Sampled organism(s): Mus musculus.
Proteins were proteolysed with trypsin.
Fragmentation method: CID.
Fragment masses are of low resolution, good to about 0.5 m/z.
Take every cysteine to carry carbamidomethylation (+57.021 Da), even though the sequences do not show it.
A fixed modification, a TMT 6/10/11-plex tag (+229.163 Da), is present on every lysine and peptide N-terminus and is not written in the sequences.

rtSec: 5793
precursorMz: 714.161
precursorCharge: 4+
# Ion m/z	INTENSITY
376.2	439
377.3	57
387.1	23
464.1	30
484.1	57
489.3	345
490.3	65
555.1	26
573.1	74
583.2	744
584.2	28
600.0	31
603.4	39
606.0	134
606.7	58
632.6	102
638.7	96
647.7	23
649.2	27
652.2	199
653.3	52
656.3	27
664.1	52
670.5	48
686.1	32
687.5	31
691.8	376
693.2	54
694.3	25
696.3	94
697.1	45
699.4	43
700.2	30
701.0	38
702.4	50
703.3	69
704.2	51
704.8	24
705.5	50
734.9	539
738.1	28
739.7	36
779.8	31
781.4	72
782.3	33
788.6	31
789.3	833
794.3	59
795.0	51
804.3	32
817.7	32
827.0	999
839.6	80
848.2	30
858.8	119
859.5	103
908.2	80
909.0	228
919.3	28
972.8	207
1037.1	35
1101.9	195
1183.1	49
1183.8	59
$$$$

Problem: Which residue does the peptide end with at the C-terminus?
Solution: K, that is, lysine.

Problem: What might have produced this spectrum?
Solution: KLQQELEFLEVQEEYIK
P(correct): 99%
Could also be: none

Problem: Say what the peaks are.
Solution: 376.2 = y1; 489.3 = y2; 652.2 = y3; 781.4 = y4; 858.8 = b10^2+; 909.0 = b11^2+; 972.8 = b12^2+; 1037.1 = b13^2+; 1101.9 = b14^2+; 1183.1 = b15^2+; 377.3 = y1 iso1; 490.3 = y2 iso1; 653.3 = y3 iso1; 782.3 = y4 iso1

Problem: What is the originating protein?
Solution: 26S proteasome regulatory subunit 6B (Psmc4, P54775), residues 46 to 62.

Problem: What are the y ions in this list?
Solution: y1, y2, y3 and y4.

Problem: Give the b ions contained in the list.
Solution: b10, b11, b12, b13, b14 and b15.